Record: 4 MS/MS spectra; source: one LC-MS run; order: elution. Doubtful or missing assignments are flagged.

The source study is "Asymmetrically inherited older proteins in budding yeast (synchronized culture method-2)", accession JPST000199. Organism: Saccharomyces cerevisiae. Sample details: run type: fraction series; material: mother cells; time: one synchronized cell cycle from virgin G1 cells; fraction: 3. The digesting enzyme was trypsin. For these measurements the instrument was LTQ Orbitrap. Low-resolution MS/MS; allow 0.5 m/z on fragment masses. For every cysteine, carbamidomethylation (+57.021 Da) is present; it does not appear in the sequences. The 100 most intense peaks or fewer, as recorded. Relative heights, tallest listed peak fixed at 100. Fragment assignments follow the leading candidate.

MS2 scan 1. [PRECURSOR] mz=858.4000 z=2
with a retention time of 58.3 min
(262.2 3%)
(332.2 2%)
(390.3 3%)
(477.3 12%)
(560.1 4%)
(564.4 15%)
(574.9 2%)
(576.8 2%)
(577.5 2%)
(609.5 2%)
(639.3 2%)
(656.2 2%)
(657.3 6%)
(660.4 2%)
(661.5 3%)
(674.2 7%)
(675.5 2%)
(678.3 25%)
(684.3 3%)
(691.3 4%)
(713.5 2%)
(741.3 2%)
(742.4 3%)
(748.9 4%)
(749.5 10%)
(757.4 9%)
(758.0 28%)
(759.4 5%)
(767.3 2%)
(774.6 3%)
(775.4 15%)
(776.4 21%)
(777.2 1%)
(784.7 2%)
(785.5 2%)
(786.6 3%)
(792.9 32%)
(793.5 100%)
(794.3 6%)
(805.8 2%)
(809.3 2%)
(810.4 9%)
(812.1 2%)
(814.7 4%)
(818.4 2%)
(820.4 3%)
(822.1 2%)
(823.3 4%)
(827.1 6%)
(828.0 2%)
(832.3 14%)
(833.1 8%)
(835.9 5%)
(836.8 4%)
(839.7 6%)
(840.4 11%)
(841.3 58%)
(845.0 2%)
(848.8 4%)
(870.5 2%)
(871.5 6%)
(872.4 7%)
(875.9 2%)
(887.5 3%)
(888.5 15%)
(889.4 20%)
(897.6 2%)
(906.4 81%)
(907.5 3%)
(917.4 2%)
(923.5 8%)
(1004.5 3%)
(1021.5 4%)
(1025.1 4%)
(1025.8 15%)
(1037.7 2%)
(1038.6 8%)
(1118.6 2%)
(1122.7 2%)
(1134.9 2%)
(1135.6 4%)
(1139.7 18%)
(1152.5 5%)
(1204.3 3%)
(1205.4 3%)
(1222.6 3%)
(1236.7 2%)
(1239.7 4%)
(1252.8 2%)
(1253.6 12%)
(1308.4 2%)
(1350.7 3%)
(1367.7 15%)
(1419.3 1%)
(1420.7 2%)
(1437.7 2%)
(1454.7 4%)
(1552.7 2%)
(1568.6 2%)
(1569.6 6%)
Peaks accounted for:
| m/z | ion |
|---|---|
| 577.5 | b5 |
| 674.2 | b6-NH3 |
| 684.3 | y6 |
| 691.3 | b6 |
| 758.0 | y13^2 |
| 776.4 | a7 |
| 889.4 | a8 |
| 1004.5 | a9 |
| 1025.8 | y9 |
| 1139.7 | y10 |
| 1253.6 | y11 |
| 1350.7 | y12-NH3 |
| 1367.7 | y12 |
| 1420.7 | a13 |
Best match: SNFNNNLIDNSSQDK[Label:13C(6)]
Confidence in the match: 85%

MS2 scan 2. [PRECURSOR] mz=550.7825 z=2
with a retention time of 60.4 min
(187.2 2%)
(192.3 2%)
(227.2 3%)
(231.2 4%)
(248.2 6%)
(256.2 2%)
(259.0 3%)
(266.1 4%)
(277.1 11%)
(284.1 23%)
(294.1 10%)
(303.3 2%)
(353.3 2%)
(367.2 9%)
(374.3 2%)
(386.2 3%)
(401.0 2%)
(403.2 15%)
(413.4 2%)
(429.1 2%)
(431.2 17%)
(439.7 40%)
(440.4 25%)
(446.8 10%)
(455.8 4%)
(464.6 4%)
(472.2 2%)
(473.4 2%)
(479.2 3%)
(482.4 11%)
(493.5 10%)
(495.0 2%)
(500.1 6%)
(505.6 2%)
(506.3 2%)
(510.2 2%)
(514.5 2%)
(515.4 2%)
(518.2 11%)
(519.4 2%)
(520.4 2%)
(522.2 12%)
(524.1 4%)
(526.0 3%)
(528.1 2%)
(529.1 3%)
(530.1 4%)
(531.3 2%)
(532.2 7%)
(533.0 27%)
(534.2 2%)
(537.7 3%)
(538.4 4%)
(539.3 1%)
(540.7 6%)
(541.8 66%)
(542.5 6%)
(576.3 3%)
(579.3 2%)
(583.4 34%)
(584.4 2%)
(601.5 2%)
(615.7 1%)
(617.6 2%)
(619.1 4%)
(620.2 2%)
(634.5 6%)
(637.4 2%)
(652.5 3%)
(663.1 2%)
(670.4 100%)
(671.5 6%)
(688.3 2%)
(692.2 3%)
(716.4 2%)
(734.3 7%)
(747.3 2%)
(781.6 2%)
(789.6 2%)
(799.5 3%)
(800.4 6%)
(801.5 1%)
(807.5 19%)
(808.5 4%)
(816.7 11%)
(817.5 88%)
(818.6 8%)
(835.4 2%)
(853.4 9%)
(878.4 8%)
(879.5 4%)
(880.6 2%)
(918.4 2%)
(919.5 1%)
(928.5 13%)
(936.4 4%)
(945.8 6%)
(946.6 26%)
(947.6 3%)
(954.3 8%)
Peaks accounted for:
| m/z | ion |
|---|---|
| 256.2 | a3 |
| 266.1 | b3-H2O |
| 284.1 | b3 |
| 367.2 | y3 |
| 403.2 | a4 |
| 431.2 | b4 |
| 482.4 | y4 |
| 518.2 | b5 |
| 519.4 | b5 isotope |
| 522.2 | y9^2 |
| 541.8 | parent-H2O^2 |
| 583.4 | y5 |
| 584.4 | y5 isotope |
| 670.4 | y6 |
| 671.5 | y6 isotope |
| 734.3 | b7 |
| 799.5 | y7-H2O |
| 800.4 | y7-NH3 |
| 801.5 | y7-NH3 isotope |
| 817.5 | y7 |
| 818.6 | y7 isotope |
| 928.5 | y8-H2O |
| 946.6 | y8 |
| 947.6 | y8 isotope |
Best match: GPEFSTDLTK[Label:13C(6)]
Confidence in the match: 98%

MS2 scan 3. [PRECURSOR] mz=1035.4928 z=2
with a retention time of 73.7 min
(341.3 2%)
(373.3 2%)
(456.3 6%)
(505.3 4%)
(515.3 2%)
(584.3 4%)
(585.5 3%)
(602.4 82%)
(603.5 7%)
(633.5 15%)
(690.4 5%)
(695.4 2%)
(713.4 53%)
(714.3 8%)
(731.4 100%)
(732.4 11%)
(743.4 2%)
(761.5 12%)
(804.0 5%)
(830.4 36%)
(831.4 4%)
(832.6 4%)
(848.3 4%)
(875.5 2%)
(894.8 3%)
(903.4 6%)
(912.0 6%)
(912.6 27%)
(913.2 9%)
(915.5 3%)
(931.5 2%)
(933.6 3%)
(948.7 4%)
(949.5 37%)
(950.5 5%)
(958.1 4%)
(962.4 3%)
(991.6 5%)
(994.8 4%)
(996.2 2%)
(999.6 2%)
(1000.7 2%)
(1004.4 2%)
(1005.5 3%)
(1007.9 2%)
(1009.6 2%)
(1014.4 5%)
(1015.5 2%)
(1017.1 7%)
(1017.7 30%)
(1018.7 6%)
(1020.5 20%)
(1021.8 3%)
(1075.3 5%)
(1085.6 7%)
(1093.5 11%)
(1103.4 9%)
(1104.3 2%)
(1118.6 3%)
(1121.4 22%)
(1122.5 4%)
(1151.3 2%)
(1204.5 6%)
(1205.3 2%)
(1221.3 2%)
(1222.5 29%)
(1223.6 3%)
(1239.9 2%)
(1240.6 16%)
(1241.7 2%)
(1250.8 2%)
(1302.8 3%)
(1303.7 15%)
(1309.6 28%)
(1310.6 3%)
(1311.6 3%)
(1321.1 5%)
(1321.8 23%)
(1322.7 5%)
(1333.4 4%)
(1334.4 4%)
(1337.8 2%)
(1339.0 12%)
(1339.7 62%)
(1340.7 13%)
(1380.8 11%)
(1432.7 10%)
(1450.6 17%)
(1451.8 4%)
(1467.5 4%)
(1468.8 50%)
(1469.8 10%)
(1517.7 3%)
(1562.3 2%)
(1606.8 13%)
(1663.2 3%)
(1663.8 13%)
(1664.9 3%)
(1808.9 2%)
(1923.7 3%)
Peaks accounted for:
| m/z | ion |
|---|---|
| 690.4 | b6 |
| 743.4 | b7-H2O |
| 761.5 | b7 |
| 804.0 | y15^2 |
| 830.4 | b8-H2O |
| 831.4 | b8-H2O isotope |
| 848.3 | b8 |
| 912.6 | y17^2 |
| 949.5 | y8 |
| 950.5 | y8 isotope |
| 1020.5 | y9 |
| 1093.5 | a11 |
| 1103.4 | b11-H2O |
| 1104.3 | b11-H2O isotope |
| 1121.4 | b11 or y10 |
| 1204.5 | y11-H2O |
| 1205.3 | y11-H2O isotope |
| 1222.5 | y11 |
| 1223.6 | y11 isotope |
| 1309.6 | y12 |
| 1310.6 | y12 isotope |
| 1380.8 | y13 |
| 1606.8 | y15 |
| 1663.8 | y16 |
| 1664.9 | y16 isotope |
Best match: FVCGPEASTTALVEPNEDK[Label:13C(6)]
Confidence in the match: 99%

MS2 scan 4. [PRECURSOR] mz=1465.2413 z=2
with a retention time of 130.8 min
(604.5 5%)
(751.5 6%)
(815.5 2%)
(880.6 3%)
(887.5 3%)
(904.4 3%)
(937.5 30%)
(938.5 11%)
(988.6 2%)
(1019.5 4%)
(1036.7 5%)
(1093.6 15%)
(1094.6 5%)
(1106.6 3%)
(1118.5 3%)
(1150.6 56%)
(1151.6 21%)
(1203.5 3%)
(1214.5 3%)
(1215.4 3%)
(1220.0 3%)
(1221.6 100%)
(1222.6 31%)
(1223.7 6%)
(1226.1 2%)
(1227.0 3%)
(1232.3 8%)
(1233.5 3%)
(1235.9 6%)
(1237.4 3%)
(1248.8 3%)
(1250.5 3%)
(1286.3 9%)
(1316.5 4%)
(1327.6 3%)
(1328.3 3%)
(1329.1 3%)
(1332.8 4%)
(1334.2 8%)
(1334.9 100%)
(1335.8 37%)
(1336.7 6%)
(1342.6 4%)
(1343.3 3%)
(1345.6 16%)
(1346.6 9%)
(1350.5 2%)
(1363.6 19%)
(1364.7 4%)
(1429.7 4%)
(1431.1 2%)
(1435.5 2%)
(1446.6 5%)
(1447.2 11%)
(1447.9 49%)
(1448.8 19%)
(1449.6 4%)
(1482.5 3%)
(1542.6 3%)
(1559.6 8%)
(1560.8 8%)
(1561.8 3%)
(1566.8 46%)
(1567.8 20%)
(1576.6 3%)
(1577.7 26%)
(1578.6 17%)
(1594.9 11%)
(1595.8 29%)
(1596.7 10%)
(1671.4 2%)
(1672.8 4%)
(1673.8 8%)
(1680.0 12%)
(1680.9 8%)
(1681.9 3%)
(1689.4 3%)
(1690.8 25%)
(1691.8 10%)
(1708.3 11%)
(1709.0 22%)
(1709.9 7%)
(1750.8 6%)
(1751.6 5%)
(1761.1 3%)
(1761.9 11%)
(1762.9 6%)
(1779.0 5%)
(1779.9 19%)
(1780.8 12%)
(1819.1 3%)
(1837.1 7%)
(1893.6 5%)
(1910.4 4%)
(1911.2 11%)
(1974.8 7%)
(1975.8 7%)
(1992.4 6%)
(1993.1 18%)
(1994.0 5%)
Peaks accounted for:
| m/z | ion |
|---|---|
| 887.5 | b9-NH3 |
| 904.4 | b9 |
| 1019.5 | b10 |
| 1250.5 | b12 |
| 1286.3 | y26^2 |
| 1345.6 | b13-H2O |
| 1363.6 | b13 |
| 1364.7 | b13 isotope |
| 1566.8 | y16 |
| 1567.8 | y16 isotope |
| 1680.0 | y17 |
| 1680.9 | y17 isotope |
| 1911.2 | y19 |
Best match: NMITGTSQADCAILIIAGGVGEFEAGISK[Label:13C(6)]
Confidence in the match: 25%